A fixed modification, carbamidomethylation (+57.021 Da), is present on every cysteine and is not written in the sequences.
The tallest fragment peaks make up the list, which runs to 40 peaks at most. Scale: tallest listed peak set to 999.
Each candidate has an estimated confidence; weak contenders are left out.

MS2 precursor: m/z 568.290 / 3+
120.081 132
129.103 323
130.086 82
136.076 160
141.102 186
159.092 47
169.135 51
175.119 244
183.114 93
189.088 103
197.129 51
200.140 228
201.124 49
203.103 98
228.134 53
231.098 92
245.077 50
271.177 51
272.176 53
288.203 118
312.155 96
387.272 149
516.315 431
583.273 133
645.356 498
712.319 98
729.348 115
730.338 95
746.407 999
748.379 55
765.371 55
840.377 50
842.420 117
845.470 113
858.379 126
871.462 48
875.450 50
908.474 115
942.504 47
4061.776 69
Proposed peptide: EDIKDEQVTEEVLR
Certainty: secure
Modifications: none | Molecular formula: C71H119N19O29 | Bonds covered: 8 of 13 | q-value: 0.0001 | Precursor neutral mass: 1701.848 Da
Peak labels:
120.081 132 n/a
129.103 323 n/a
130.086 82 n/a
136.076 160 n/a
141.102 186 n/a
159.092 47 n/a
169.135 51 n/a
175.119 244 y1
183.114 93 internal-VT-H2O
189.088 103 n/a
197.129 51 n/a
200.140 228 internal-QV-CO
201.124 49 internal-VT
203.103 98 internal-TE-CO
228.134 53 internal-QV
231.098 92 internal-TE
245.077 50 b2
271.177 51 y2-NH3
272.176 53 n/a
288.203 118 y2
312.155 96 n/a
387.272 149 y3
516.315 431 y4
583.273 133 b5-H2O
645.356 498 y5
712.319 98 b6-H2O
729.348 115 n/a
730.338 95 n/a
746.407 999 y6
748.379 55 n/a
765.371 55 n/a
840.377 50 b7-H2O
842.420 117 n/a
845.470 113 y7
858.379 126 b7
871.462 48 n/a
875.450 50 n/a
908.474 115 n/a
942.504 47 n/a
4061.776 69 n/a

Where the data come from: The sample material stems from Verticillium dahliae JR2. Conditions of this sample: strain: JR2; material: mycelium; medium: potato dextrose medium; time: 72 h growth; extract: GFP-Trap affinity pull-down. The protein sample was treated with trypsin for digestion. Acquired on Q Exactive HF. Fragment peaks have been charge-reduced to 1+ wherever their charge could be determined.